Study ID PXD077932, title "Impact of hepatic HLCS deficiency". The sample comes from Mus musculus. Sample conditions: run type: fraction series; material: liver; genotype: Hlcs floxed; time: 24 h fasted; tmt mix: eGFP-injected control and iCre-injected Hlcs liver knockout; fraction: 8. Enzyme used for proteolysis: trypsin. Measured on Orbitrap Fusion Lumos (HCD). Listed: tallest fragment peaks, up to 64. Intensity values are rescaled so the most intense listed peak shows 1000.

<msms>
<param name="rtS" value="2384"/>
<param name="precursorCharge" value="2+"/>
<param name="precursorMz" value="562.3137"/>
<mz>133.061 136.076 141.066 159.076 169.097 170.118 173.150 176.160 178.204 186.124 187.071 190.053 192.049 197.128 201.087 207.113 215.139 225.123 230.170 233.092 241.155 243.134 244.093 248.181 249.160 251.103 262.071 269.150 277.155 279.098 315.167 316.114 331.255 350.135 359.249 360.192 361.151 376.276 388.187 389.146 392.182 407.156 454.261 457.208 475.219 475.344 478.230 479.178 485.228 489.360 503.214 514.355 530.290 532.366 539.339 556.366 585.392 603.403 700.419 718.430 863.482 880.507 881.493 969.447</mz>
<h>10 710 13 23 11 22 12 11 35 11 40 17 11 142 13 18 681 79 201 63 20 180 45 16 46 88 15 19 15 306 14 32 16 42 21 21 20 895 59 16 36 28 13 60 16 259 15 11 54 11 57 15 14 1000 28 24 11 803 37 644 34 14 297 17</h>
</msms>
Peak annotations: 376.28 -> y1, 475.34 -> y2, 532.37 -> y3, 603.40 -> y4, 718.43 -> y5, 881.49 -> y6, 243.13 -> b2, 359.25 -> y1-NH3, 514.36 -> y3-H2O, 585.39 -> y4-H2O, 700.42 -> y5-H2O, 863.48 -> y6-H2O, 225.12 -> b2-H2O, 388.19 -> b3-H2O, 503.21 -> b4-H2O, 215.14 -> a2, 159.08 -> internal-DA-CO, 187.07 -> internal-DA, 244.09 -> internal-DAG, 249.16 -> internal-LY-CO, 251.10 -> internal-YD-CO, 277.16 -> internal-LY, 279.10 -> internal-YD, 350.14 -> internal-YDA, 392.18 -> internal-LYD, 407.16 -> internal-YDAG, 136.08 -> immonium Y, 230.17 -> intact tag
Proposed peptide: ELYDAGVK(tmt)
Posterior probability: 99%
Could also be: none in contention
Modified residues: a TMT 6/10/11-plex tag on K8
Calculated monoisotopic mass: 1122.6124 Da
Source protein: Annexin A2 (Anxa2, P07356)
Protein positions: 197-204
Taxon: Mus musculus